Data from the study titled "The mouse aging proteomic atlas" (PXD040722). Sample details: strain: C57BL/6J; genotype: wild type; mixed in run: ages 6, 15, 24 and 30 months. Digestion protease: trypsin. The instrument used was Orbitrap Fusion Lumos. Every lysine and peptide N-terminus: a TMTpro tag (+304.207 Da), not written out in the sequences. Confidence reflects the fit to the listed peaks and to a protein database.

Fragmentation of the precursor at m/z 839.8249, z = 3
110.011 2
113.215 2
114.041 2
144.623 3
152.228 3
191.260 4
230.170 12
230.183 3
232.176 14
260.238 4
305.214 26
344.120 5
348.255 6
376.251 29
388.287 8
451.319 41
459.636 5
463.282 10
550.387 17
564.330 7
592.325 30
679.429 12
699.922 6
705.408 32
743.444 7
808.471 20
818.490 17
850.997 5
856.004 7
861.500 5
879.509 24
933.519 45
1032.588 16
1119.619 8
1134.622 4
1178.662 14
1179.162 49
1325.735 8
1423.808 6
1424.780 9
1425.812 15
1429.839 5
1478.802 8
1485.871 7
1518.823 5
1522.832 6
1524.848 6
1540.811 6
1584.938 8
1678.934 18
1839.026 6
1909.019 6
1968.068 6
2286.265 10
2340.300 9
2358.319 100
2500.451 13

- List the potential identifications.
  ASEIIDVSSKAEEVK
Confidence: 99%

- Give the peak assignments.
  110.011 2 none
113.215 2 none
114.041 2 none
144.623 3 none
152.228 3 none
191.260 4 none
230.170 12 none
230.183 3 none
232.176 14 none
260.238 4 none
305.214 26 cleaved tag
344.120 5 none
348.255 6 a1
376.251 29 b1
388.287 8 none
451.319 41 y1
459.636 5 none
463.282 10 b2
550.387 17 y2
564.330 7 a3
592.325 30 b3
679.429 12 y3
699.922 6 y7 2+
705.408 32 b4
743.444 7 y8 2+
808.471 20 y4
818.490 17 b5
850.997 5 none
856.004 7 none
861.500 5 y5-H2O
879.509 24 y5
933.519 45 b6
1032.588 16 b7
1119.619 8 b8
1134.622 4 none
1178.662 14 none
1179.162 49 none
1325.735 8 none
1423.808 6 none
1424.780 9 none
1425.812 15 none
1429.839 5 none
1478.802 8 none
1485.871 7 y8
1518.823 5 none
1522.832 6 none
1524.848 6 none
1540.811 6 none
1584.938 8 y9
1678.934 18 none
1839.026 6 b12
1909.019 6 none
1968.068 6 b13
2286.265 10 none
2340.300 9 none
2358.319 100 none
2500.451 13 none

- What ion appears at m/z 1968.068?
  m/z 1968.068 = b13; the first 13 residues (ASEIIDVSSKAEE), charge 1+.